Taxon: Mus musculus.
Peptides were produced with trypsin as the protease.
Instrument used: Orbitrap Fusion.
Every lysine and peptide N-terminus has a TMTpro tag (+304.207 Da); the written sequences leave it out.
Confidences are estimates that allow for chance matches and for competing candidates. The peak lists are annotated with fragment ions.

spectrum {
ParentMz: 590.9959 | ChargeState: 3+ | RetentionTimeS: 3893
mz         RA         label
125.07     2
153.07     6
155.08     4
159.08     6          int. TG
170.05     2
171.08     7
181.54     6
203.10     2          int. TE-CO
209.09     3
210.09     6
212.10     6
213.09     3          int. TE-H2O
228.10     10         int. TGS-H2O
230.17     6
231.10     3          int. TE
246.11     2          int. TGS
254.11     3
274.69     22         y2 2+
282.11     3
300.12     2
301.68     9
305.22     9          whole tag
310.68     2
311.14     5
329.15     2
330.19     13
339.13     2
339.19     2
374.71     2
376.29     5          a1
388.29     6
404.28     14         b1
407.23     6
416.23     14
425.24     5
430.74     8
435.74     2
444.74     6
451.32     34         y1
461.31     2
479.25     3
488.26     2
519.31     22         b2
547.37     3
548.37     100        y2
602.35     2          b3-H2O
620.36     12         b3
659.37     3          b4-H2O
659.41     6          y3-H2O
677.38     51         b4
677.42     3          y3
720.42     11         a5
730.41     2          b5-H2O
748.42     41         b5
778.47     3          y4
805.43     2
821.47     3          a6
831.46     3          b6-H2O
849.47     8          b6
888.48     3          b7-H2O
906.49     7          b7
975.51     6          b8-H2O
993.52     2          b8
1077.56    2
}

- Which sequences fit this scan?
  VDTGATGSTEPK (near certain)

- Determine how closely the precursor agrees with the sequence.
  m/z calculated: 590.9958. Resulting error: +0.1 ppm.

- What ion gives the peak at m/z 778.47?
  The peak at m/z 778.47 is the ion y4, which here means the last 4 residues (TEPK), charge 1+.

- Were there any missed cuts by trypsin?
  No.

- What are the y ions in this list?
  y1, y2, y3 and y4.